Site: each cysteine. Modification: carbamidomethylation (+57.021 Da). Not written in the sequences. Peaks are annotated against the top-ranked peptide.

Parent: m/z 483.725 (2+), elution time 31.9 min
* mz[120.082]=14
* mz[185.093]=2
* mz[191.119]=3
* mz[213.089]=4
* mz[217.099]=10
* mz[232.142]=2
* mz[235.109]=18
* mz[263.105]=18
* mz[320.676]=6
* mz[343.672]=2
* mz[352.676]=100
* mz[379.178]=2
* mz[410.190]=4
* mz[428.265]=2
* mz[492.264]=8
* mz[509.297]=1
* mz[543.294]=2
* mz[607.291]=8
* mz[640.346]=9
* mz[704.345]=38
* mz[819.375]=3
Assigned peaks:
120.08: immonium F
185.09: int. DP-CO
213.09: int. DP
232.14: y2
235.11: a2
263.11: b2
320.68: y6-CH4SO++
343.67: y6-H2O++
352.68: y6++
379.18: y3
410.19: y7++
428.27: y4-CH4SO
492.26: y4
543.29: y5-CH4SO
607.29: y5
640.35: y6-CH4SO
704.35: y6
819.38: y7
First choice: FDPDLM(+15.99)GR 99%
Modified residues: oxidation on M6
Formula: C41H63N11O14S
Residues whose order the peaks leave open: G7-R8

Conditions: The sample under study is from Homo sapiens. The proteins underwent trypsin digestion. Acquired with HCD fragmentation.